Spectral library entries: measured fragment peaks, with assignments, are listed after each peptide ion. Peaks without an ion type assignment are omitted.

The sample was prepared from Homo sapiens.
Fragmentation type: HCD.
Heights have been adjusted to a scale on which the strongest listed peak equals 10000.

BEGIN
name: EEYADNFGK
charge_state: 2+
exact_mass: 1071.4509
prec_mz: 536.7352
M/Z	int	Annotation
120.082	459	imm(F)
129.103	1404	y1-H2O
130.087	580	y1-NH3
136.077	10000	imm(Y)
147.114	810	y1
204.136	2045	y2
207.114	984	int. YA-CO
230.079	439	int. DN
231.099	2515	a2
235.108	566	int. YA
241.083	1610	b2-H2O
259.094	1433	b2
301.115	465	int. ADN
351.205	1859	y3
404.148	1471	b3-H2O
407.693	739	y7^2
465.249	2091	y4
563.249	722	y5-NH3
580.277	5220	y5
634.283	429	y6-NH3
651.314	7217	y6
797.349	391	y7-NH3
814.378	4253	y7
END
Conf.: 99%

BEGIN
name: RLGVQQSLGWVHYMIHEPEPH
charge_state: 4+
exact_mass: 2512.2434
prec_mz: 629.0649
M/Z	int	Annotation
110.072	4931	imm(H)
156.077	3230	y1
159.092	4229	imm(W)
201.123	1744	int. SL
227.102	1810	int. EP
235.119	3513	y2-H2O
253.130	10000	y2
277.674	1847	b5^2
376.216	2044	b7-H2O^2
400.197	3721	int. VHY
426.283	6260	b4
479.225	4417	y4
554.342	6620	b5
645.292	1766	y10^2
682.400	3471	b6
751.419	2807	b7-H2O
754.385	1754	b19^3
769.429	4209	b7
816.376	4220	y13^2
872.925	2127	y14^2
939.538	1919	b9
1152.515	1991	y9
1153.526	2486	y9 iso1
END
Conf.: 99%